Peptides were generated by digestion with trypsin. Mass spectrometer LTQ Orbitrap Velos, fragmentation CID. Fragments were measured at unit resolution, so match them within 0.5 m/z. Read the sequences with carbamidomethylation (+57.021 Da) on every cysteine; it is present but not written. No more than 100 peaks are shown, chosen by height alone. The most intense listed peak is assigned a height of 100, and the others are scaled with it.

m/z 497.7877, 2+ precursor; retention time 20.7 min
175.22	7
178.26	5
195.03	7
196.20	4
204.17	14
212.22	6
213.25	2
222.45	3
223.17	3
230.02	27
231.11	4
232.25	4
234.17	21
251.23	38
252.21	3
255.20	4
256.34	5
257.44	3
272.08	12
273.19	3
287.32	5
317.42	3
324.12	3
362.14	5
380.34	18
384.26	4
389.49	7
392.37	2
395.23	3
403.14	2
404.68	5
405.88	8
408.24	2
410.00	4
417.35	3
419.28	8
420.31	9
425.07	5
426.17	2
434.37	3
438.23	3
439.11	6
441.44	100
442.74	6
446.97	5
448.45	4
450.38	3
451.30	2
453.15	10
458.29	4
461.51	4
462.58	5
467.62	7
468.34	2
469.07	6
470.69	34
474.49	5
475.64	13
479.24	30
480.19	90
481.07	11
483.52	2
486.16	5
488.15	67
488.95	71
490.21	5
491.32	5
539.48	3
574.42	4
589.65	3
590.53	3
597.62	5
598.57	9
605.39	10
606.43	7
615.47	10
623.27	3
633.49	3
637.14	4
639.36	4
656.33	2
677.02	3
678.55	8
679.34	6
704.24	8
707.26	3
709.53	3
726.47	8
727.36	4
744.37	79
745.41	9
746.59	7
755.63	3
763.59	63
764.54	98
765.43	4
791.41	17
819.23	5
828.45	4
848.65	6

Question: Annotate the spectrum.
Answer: 204.17 y2 +GK | 615.47 y6 | 744.37 y7 +E | 441.44 y8 2+ +H | 251.23 b2 +LH | 380.34 b3 +E | 678.55 b6 +QGI | 791.41 b7 +L | 848.65 b8 +G | 726.47 y7-H2O | 362.14 b3-H2O | 223.17 a2 | 488.95 precursor-H2O 2+ | 745.41 y7 isotope

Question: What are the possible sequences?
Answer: LHEQGILGK
Posterior probability: 99%
Other contenders: none close

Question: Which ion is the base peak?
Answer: Assignment for m/z 441.44: y8 2+, i.e. the last 8 residues (HEQGILGK), charge 2+.

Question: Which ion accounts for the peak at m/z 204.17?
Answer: Ion y2 is the peak at m/z 204.17: the last 2 residues (GK), charge 1+.

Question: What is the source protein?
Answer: Uncharacterized protein (BN1723_015400, A0A0G4MXP8), residues 133 to 141; number of other genes with the same peptide: 4.

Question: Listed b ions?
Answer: b2, b3, b6, b7 and b8.